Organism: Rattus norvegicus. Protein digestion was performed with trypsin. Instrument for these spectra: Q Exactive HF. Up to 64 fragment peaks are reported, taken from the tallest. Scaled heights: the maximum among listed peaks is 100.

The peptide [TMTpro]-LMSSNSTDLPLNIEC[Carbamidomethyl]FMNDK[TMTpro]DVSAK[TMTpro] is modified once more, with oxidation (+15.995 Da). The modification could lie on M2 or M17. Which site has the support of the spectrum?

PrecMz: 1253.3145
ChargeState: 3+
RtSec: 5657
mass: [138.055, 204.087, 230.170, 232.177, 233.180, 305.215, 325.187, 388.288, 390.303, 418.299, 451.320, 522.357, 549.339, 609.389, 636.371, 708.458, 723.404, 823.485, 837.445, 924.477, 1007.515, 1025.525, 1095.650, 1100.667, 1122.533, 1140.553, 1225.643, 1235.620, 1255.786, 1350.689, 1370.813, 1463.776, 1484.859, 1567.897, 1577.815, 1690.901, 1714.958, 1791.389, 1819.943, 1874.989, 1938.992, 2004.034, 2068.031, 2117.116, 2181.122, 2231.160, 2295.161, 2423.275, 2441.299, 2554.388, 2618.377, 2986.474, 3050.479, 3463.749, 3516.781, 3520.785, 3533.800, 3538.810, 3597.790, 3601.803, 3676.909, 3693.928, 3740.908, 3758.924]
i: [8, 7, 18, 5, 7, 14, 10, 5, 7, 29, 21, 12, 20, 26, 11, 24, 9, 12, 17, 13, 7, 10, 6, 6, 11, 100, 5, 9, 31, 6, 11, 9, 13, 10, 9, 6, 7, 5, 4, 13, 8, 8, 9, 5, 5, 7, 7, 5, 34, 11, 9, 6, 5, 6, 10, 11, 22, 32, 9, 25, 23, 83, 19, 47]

The site of modification is M17; the peptide is [TMTpro]-LMSSNSTDLPLNIEC[Carbamidomethyl]FM[Oxidation]NDK[TMTpro]DVSAK[TMTpro]. The ion evidence from b2 at 549.339, b5 at 837.445 and b8 at 1140.553 matches a modified M17 and not a modification on M2.

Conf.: confident, 99%
Ions assigned:
| m/z | ion |
|---|---|
| 305.215 | intact tag |
| 325.187 | int. PLN |
| 390.303 | a1 |
| 418.299 | b1 |
| 451.320 | y1 |
| 522.357 | y2 |
| 549.339 | b2 |
| 609.389 | y3 |
| 636.371 | b3 |
| 708.458 | y4 |
| 723.404 | b4 |
| 823.485 | y5 |
| 837.445 | b5 |
| 924.477 | b6 |
| 1007.515 | b7-H2O |
| 1025.525 | b7 |
| 1122.533 | b8-H2O |
| 1140.553 | b8 |
| 1235.620 | b9-H2O |
| 1255.786 | y6 |
| 1350.689 | b10 |
| 1370.813 | y7 |
| 1463.776 | b11 |
| 1484.859 | y8 |
| 1567.897 | y9-CH4SO |
| 1577.815 | b12 |
| 1690.901 | b13 |
| 1714.958 | y10-CH4SO |
| 1819.943 | b14 |
| 1874.989 | y11-CH4SO |
| 1938.992 | y11 |
| 2004.034 | y12-CH4SO |
| 2068.031 | y12 |
| 2117.116 | y13-CH4SO |
| 2181.122 | y13 |
| 2231.160 | y14-CH4SO |
| 2295.161 | y14 |
| 2441.299 | y16-CH4SO |
| 2554.388 | y17-CH4SO |
| 2618.377 | y17 |
| 2986.474 | b21-CH4SO |
| 3050.479 | b21 |